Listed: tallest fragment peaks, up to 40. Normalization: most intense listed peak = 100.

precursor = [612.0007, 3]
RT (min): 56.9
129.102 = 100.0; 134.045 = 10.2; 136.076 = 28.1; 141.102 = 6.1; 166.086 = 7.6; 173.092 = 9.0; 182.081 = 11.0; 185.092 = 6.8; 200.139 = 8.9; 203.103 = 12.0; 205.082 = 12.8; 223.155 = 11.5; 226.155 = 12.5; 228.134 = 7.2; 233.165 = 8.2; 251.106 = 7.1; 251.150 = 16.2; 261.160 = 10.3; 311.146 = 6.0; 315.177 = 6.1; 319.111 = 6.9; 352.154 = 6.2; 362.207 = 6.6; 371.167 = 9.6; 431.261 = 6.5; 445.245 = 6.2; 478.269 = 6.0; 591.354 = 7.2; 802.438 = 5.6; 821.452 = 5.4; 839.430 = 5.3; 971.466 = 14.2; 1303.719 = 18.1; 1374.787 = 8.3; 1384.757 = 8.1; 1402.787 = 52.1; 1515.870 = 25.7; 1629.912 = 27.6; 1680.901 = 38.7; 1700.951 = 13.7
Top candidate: KDKQFVAKVMQVLNAD
Match confidence: 90%
Alternatives: none
Molecular formula: C81H136N22O24S; Monoisotopic mass: 1832.9819 Da; Protein: Staphylococcal nuclease domain-containing protein 1 (SND1, Q7KZF4); Location: 339-354; Neutral mass: 1832.980 Da; Order not shown by the fragments: K1-Q11
Peaks accounted for: y1 = 134.045, y2 = 205.082, b5-H2O²⁺ = 315.177, b11 = 1303.719, a12 = 1374.787, b12 = 1402.787, b13 = 1515.870, b14 = 1629.912, b15 = 1700.951

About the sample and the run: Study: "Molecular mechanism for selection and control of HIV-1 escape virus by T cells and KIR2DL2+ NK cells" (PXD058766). Species in the dataset: Homo sapiens and Human immunodeficiency virus 1. Sample conditions: strain: CD4.221-C*12:02; material: B lymphoblastoid cells; treatment: HIV-1 NL4-3 PolV472A infection; genotype: virus Pol V472A mutant; time: 3 days post infection; extract: HLA class I peptides (W6/32 immunoprecipitation); fraction: even fraction pool. The peptides went into the measurement without being digested by a protease. Recorded on Q Exactive HF.